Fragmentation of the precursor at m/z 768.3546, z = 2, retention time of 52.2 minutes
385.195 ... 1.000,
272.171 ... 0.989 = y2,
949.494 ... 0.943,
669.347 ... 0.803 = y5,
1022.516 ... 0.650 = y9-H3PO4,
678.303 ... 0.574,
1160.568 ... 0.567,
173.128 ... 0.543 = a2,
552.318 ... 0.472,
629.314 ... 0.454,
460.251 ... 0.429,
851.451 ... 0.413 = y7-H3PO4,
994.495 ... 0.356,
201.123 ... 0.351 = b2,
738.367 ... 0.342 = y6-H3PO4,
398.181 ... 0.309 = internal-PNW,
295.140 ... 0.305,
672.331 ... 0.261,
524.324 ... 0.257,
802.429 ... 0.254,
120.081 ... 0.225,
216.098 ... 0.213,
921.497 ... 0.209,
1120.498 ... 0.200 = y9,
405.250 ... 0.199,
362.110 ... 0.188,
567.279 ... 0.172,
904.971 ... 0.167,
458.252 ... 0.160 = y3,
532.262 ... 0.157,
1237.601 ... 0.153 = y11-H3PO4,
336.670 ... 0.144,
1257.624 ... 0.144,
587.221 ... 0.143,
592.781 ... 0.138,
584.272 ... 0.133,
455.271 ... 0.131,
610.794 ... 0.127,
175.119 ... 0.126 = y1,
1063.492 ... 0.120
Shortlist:
  SLSQGNLS[Phospho]PNWPR 99%
PTMs: phosphorylation on S8; Calculated mass: 1534.6930 Da; Error: +1.1 ppm; Explained intensity: 37%; Bonds covered: 6 of 12; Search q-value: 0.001; Taxon: Homo sapiens; Termini: one end was not made by the enzyme; Order not fixed by the main ion series: S1-L2, S3-Q4, G5-S8, P9-N10

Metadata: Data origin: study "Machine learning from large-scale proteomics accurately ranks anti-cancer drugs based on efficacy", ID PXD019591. The origin of the sample is Homo sapiens. Sample conditions: material: cancer cell line. Digestion of the proteins employed trypsin. Recorded on Q Exactive Plus.